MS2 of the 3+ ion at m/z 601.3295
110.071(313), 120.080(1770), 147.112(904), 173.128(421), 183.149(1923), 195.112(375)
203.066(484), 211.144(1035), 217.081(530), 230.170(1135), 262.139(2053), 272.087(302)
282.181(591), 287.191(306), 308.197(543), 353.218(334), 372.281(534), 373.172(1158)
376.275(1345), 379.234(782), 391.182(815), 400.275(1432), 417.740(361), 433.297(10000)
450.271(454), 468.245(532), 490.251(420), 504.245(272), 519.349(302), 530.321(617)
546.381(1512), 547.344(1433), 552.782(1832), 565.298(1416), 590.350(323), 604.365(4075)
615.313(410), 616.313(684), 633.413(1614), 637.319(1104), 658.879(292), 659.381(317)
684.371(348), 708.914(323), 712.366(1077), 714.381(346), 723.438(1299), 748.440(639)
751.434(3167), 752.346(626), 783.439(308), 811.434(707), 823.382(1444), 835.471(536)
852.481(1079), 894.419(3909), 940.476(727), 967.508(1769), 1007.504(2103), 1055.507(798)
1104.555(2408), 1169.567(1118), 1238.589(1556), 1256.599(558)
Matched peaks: {"y1": 376.275, "y2": 433.297, "y3": 546.381, "y4": 633.413, "y5": 748.440, "y6": 835.471, "b1": 287.191, "b2": 400.275, "b3": 547.344, "b4": 604.365, "b5": 751.434, "b6": 852.481, "b7": 967.508, "b9": 1169.567, "b10": 1256.599, "b10-18": 1238.589, "a2": 372.281, "a3": 519.349, "a5": 723.438, "internal DS": 203.066, "internal TD": 217.081, "internal DSIG": 373.172, "imm(F)": 120.080, "intact tag": 230.170}
Hits: {"[TMT6plex]-GIFGFTDSDSIGK[TMT6plex]": "99%"}
Formula: C76[13C]8H130N16[15N]2O25
Precursor mass error: +0.2 ppm
Matched intensity: 53%
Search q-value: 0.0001
Protein: Tryptophan--tRNA ligase, cytoplasmic (WARS1, A0ABI7XNA1)
Position in protein: 270-282
Protein's organism: Felis catus
Observed mass: 1800.967 Da
Order not shown by the fragments: none

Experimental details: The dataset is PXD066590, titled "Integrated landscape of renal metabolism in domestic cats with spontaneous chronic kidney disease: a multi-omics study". Sample source (organism): Felis catus. Conditions of this sample: material: kidney medulla. Digestion was done with trypsin. Acquired on Orbitrap Fusion Lumos.